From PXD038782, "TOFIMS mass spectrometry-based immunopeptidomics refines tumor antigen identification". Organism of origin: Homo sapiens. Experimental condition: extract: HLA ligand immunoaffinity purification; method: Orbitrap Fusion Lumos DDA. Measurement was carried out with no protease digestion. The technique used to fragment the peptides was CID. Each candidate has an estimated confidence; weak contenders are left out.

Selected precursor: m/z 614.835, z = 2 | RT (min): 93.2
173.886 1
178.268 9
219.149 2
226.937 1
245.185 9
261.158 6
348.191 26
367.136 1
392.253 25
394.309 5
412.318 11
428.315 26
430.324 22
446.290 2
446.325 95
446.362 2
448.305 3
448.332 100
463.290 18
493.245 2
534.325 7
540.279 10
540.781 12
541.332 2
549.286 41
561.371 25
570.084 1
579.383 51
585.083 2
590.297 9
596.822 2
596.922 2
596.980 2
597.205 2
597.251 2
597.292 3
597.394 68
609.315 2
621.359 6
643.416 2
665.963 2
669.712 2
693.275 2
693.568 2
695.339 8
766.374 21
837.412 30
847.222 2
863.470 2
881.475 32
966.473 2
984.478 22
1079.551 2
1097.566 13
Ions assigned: y2 +LL at 245.185, y3 +F at 392.253, y4 +A at 463.290, y5 +A at 534.325, y6 +S at 621.359, y8 +PY at 881.475, b3 +VFT at 348.191, b6 +PYS at 695.339, b7 +A at 766.374, b8 +A at 837.412, b9 +F at 984.478, b10 +L at 1097.566, y8-H2O at 863.470, b5-H2O at 590.297, b9-H2O at 966.473, b10-H2O at 1079.551, a2 at 219.149
Peptide: VFTPYSAAFLL [near certain]
Modifications: none
Chemical formula: C62H89N11O15
Calculated monoisotopic mass: 1227.6540 Da
Matched intensity: 31%
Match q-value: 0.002
Observed mass: 1227.655 Da